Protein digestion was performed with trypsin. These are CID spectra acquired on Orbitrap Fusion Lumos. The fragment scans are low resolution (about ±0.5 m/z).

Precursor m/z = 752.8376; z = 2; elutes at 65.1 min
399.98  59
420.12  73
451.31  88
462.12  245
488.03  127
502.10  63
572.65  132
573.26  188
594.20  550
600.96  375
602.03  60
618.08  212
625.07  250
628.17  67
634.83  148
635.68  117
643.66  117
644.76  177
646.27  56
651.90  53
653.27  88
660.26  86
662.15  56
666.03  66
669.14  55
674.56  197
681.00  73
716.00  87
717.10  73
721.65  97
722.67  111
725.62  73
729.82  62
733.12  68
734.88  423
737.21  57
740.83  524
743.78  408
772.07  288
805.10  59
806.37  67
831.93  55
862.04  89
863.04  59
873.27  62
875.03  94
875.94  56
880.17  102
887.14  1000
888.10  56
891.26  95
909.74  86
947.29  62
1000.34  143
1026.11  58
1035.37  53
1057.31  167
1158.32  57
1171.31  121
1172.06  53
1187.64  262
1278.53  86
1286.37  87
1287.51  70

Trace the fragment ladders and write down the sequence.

The precursor sits at m/z 752.8376 with charge 2+, so the neutral mass is 1503.661 Da.

y series, reading in from the C-terminus, initial value water plus a proton (19.018):
y? 462.12: +443.10 = an unassigned stretch
y? 625.07: +162.95 = Y
y? 772.07: +147.00 = F
y? 887.14: +115.07 = D
y? 1000.34: +113.20 = L/I
y? 1057.31: +56.97 = G
y? 1171.31: +114.00 = N
y? 1286.37: +115.06 = D
Whole peptide (MH+) minus the last y ion: 218.30 = tentatively A + F, or A + M(+15.99), or M + S, order unknown

b ions read from the N-terminal end; the starting point is a proton (1.007):
b? 618.08: +617.07 = an unassigned stretch
b? 733.12: +115.04 = D
b? 880.17: +147.05 = F
b? 1158.32: +278.15 = tentatively D + Y, or F + M, or M + M(+15.99), order unknown
Whole peptide (MH+, less water) minus the last b ion: 328.34 = an unassigned stretch

From b 1158.32, y 462.12 and the neutral mass: 114.76 = D

These singly charged ions give only part of the sequence: [218.30]DNGLDFYD[328.34]. Leu and Ile weigh the same, so both are written L.

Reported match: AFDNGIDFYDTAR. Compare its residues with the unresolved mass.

218.30: AF, 218.106 by calculation
328.34: TAR, 328.186 by calculation
The whole peptide comes to 1503.663 Da, against 1503.661 measured.

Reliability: 99%
Peak annotations: a4 420.12, y4 462.12, b5-NH3 488.03, b6 618.08, y5 625.07, y11++ 643.66, b7-NH3 716.00, b7 733.12, precursor-H2O++ 743.78, y6 772.07, b8 880.17, y7 887.14, y7 isotope 888.10, y8 1000.34, y9 1057.31, b10 1158.32, y10 1171.31, y11 1286.37, y11 isotope 1287.51